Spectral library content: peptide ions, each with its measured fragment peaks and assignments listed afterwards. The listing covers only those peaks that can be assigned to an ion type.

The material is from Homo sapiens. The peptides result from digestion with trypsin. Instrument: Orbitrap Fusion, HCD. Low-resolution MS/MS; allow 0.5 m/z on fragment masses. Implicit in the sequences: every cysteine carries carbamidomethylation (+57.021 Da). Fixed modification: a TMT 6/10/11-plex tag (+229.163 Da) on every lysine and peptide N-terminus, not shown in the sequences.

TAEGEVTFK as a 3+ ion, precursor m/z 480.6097
{303.3, 3} a(1),{331.4, 9} b(1),{374.4, 4} a(2),{376.4, 86} y(1),{377.3, 11} y(1) isotope,{402.3, 13} b(2),{403.3, 3} b(2) isotope,{505.4, 4} y(2)-H2O,{523.4, 57} y(2),{524.4, 11} y(2) isotope
{531.4, 22} b(3),{532.3, 4} b(3) isotope,{570.4, 3} b(4)-H2O,{588.4, 32} b(4),{589.4, 7} b(4) isotope,{606.5, 3} y(3)-H2O,{624.5, 43} y(3),{625.5, 10} y(3) isotope,{717.5, 100} b(5),{718.5, 20} b(5) isotope
{723.5, 5} y(4),{816.6, 13} b(6)
Probability: 99%